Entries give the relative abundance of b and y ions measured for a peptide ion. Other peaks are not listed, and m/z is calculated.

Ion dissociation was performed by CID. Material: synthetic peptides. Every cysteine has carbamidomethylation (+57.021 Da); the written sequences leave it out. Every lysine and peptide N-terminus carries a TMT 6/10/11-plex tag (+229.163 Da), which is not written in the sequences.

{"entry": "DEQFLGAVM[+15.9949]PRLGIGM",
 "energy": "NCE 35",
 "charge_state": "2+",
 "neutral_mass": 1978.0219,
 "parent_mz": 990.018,
 "peakList": {"345.197": [33.3, "b1"],"474.240": [33.3, "b2"],"602.298": [33.3, "b3"],"743.423": [100.0, "y7"],"749.367": [66.7, "b4"],"862.451": [100.0, "b5"],"890.459": [33.3, "y8"],"915.493": [33.3, "b15^2"],"919.472": [66.7, "b6"],"1089.578": [100.0, "b8"],"1117.586": [66.7, "y11"],"1236.613": [66.7, "b9"]}}

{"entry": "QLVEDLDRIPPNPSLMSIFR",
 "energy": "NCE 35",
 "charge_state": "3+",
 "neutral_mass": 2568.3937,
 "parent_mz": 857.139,
 "peakList": {"358.229": [13.0, "b1"],"435.271": [2.0, "y3"],"471.313": [13.0, "b2"],"475.760": [2.0, "y8^2"],"522.303": [3.0, "y4"],"532.781": [1.0, "y9^2"],"570.381": [14.0, "b3"],"581.308": [3.0, "y10^2"],"599.835": [44.0, "b8^2"],"629.834": [31.0, "y11^2"],"653.344": [5.0, "y5"],"656.377": [11.0, "b9^2"],"686.376": [4.0, "y12^2"],"699.424": [18.0, "b4"],"704.904": [7.0, "b10^2"],"753.430": [5.0, "b11^2"],"764.427": [100.0, "y13^2"],"766.428": [10.0, "y6"],"810.451": [28.0, "b12^2"],"814.451": [80.0, "b5"],"821.940": [9.0, "y14^2"],"878.482": [88.0, "y15^2"],"902.494": [9.0, "b14^2"],"927.535": [10.0, "b6"],"935.996": [26.0, "y16^2"],"950.513": [20.0, "y8"],"959.036": [9.0, "b15^2"],"1000.517": [9.0, "y17^2"],"1024.556": [9.0, "b16^2"],"1042.562": [28.0, "b7"],"1050.051": [17.0, "y18^2"],"1064.556": [6.0, "y9"],"1068.072": [5.0, "b17^2"],"1106.593": [27.0, "y19^2"],"1124.614": [6.0, "b18^2"],"1161.609": [15.0, "y10"],"1198.148": [11.0, "b19^2"],"1198.663": [22.0, "b8"],"1258.661": [37.0, "y11"],"1311.747": [7.0, "b9"],"1371.745": [8.0, "y12"],"1619.895": [1.0, "b12"]}}

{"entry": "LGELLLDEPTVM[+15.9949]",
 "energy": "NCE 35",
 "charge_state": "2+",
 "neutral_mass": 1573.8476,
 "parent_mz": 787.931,
 "peakList": {"265.122": [4.7, "y2"],"463.222": [46.5, "y4"],"529.318": [2.3, "b3"],"592.265": [7.0, "y5"],"642.402": [7.0, "b4"],"707.292": [9.3, "y6"],"755.486": [20.9, "b5"],"820.376": [9.3, "y7"],"868.570": [30.2, "b6"],"933.460": [4.7, "y8"],"983.597": [23.3, "b7"],"1112.640": [100.0, "b8"],"1310.740": [9.3, "b10"],"1409.809": [51.2, "b11"]}}

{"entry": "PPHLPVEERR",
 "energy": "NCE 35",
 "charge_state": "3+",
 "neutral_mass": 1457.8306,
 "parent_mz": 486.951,
 "peakList": {"166.114": [11.0, "y2^2"],"175.119": [16.0, "y1"],"230.635": [24.0, "y3^2"],"281.171": [36.0, "b3^2"],"295.156": [1.0, "y4^2"],"327.223": [3.0, "b1"],"331.220": [9.0, "y2"],"337.713": [14.0, "b4^2"],"344.690": [3.0, "y5^2"],"386.239": [7.0, "b5^2"],"393.217": [100.0, "y6^2"],"424.276": [9.0, "b2"],"435.774": [4.0, "b6^2"],"449.759": [19.0, "y7^2"],"460.263": [17.0, "y3"],"500.295": [6.0, "b7^2"],"518.288": [4.0, "y8^2"],"561.335": [46.0, "b3"],"564.816": [15.0, "b8^2"],"566.815": [11.0, "y9^2"],"589.305": [7.0, "y4"],"642.867": [41.0, "b9^2"],"674.419": [43.0, "b4"],"688.374": [7.0, "y5"],"785.426": [25.0, "y6"],"999.582": [4.0, "b7"],"1128.625": [10.0, "b8"]}}

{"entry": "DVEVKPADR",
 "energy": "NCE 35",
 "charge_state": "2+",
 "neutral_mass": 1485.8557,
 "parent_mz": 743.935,
 "peakList": {"345.197": [22.0, "b1"],"444.266": [7.0, "b2"],"457.785": [7.0, "y6^2"],"458.236": [20.0, "y4"],"515.321": [11.0, "b5^2"],"522.306": [2.0, "y7^2"],"563.847": [1.0, "b6^2"],"571.840": [93.0, "y8^2"],"573.308": [27.0, "b3"],"599.366": [4.0, "b7^2"],"656.879": [100.0, "b8^2"],"672.377": [9.0, "b4"],"815.494": [10.0, "y5"],"914.562": [19.0, "y6"],"1029.635": [21.0, "b5"],"1043.605": [9.0, "y7"],"1142.673": [18.0, "y8"],"1197.724": [2.0, "b7"],"1312.751": [49.0, "b8"]}}

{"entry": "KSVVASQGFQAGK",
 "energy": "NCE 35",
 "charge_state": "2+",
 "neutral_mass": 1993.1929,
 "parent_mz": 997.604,
 "peakList": {"376.276": [5.0, "y1"],"433.297": [8.0, "y2"],"504.334": [9.0, "y3"],"587.428": [15.0, "b1"],"608.377": [2.0, "b8^2"],"632.393": [5.0, "y4"],"674.460": [7.0, "b2"],"681.911": [2.0, "b9^2"],"745.940": [13.0, "b10^2"],"773.529": [13.0, "b3"],"779.461": [4.0, "y5"],"781.459": [4.0, "b11^2"],"809.969": [2.0, "b12^2"],"836.483": [14.0, "y6"],"872.597": [26.0, "b4"],"943.634": [100.0, "b5"],"964.541": [12.0, "y7"],"1030.666": [5.0, "b6"],"1051.573": [17.0, "y8"],"1122.610": [23.0, "y9"],"1158.725": [11.0, "b7"],"1215.746": [4.0, "b8"],"1221.679": [18.0, "y10"],"1320.747": [6.0, "y11"],"1362.815": [7.0, "b9"],"1407.779": [20.0, "y12"],"1490.873": [15.0, "b10"],"1561.910": [12.0, "b11"],"1618.932": [6.0, "b12"]}}

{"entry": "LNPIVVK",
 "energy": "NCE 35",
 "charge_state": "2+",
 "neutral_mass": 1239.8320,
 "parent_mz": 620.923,
 "peakList": {"343.254": [36.0, "b1"],"344.252": [5.0, "y4^2"],"376.276": [36.0, "y1"],"457.297": [79.0, "b2"],"475.344": [35.0, "y2"],"554.350": [6.0, "b3"],"574.413": [29.0, "y3"],"667.434": [18.0, "b4"],"687.497": [7.0, "y4"],"766.502": [26.0, "b5"],"784.549": [100.0, "y5"],"865.571": [18.0, "b6"],"898.592": [60.0, "y6"]}}

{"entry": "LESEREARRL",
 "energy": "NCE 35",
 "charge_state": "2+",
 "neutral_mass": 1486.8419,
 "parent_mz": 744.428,
 "peakList": {"472.297": [3.0, "b2"],"508.783": [1.0, "y8^2"],"515.341": [2.0, "y4"],"600.830": [2.0, "b8^2"],"644.384": [1.0, "y5"],"678.881": [100.0, "b9^2"],"688.371": [11.0, "b4"],"800.485": [2.0, "y6"],"844.473": [5.0, "b5"],"973.515": [4.0, "b6"],"1016.560": [2.0, "y8"],"1200.653": [2.0, "b8"]}}

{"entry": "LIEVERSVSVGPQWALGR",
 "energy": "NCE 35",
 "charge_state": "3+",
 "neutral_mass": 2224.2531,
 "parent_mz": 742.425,
 "peakList": {"232.140": [1.8, "y2"],"343.254": [25.5, "b1"],"345.224": [7.3, "y3"],"365.703": [1.8, "y6^2"],"414.230": [5.5, "y7^2"],"416.262": [14.6, "y4"],"442.741": [3.6, "y8^2"],"456.338": [21.8, "b2"],"485.300": [14.6, "b6^2"],"492.275": [1.8, "y9^2"],"528.816": [9.1, "b7^2"],"535.791": [3.6, "y10^2"],"578.350": [14.6, "b8^2"],"585.381": [56.3, "b3"],"602.341": [21.8, "y5"],"621.866": [21.8, "b9^2"],"628.841": [5.5, "y12^2"],"671.401": [30.9, "b10^2"],"684.449": [27.3, "b4"],"699.911": [27.3, "b11^2"],"706.891": [100.0, "y13^2"],"730.399": [25.5, "y6"],"771.413": [7.3, "y14^2"],"812.467": [94.5, "b13^2"],"813.492": [76.4, "b5"],"820.947": [92.7, "y15^2"],"827.452": [29.1, "y7"],"884.474": [56.3, "y8"],"885.468": [70.9, "y16^2"],"905.507": [27.3, "b14^2"],"941.025": [27.3, "b15^2"],"942.010": [80.0, "y17^2"],"969.593": [3.6, "b6"],"983.542": [12.7, "y9"],"997.567": [16.4, "b16^2"],"1026.078": [21.8, "b17^2"],"1056.625": [1.8, "b7"],"1070.574": [21.8, "y10"],"1155.693": [3.6, "b8"],"1169.643": [12.7, "y11"],"1242.725": [3.6, "b9"],"1256.675": [14.6, "y12"],"1341.794": [3.6, "b10"],"1398.815": [1.8, "b11"]}}